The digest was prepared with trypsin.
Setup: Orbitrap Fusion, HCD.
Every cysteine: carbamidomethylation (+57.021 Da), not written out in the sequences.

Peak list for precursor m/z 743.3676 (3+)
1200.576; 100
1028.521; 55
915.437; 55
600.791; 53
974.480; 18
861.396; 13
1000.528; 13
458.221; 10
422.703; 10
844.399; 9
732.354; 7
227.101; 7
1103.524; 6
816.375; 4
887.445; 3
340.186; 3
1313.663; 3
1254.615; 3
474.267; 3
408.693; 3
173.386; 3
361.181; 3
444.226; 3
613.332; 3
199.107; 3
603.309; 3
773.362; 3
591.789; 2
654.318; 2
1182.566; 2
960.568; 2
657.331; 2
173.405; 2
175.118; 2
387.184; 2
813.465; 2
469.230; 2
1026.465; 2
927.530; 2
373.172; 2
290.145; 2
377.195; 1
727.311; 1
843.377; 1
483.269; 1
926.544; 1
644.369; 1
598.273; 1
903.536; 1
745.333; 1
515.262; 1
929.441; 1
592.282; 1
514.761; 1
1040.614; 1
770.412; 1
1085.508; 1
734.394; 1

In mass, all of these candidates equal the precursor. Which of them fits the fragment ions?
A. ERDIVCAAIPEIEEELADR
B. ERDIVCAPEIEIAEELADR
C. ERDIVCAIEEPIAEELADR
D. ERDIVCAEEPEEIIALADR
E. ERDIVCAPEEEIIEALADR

Answer: A

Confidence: 99%
Identified fragments: 175.12 y1, 290.15 y2, 361.18 y3, 474.27 y4, 603.31 y5, 732.35 y6, 861.40 y7, 974.48 y8, 1103.52 y9, 1200.58 y10, 600.79 y10^2, 1313.66 y11, 657.33 y11^2, 613.33 b5, 773.36 b6, 387.18 b6^2, 844.40 b7, 422.70 b7^2, 915.44 b8, 458.22 b8^2, 1028.52 b9, 514.76 b9^2, 1254.62 b11, 843.38 y7-H2O, 1085.51 y9-H2O, 1182.57 y10-H2O, 591.79 y10-H2O^2, 592.28 y10-NH3^2, 887.45 a8, 1000.53 a9, 199.11 PE-CO internal, 227.10 PE internal, 340.19 IPE internal, 444.23 IVCA internal, 469.23 PEIE internal, 598.27 PEIEE internal, 727.31 PEIEEE internal, 515.26 b9^2 M+1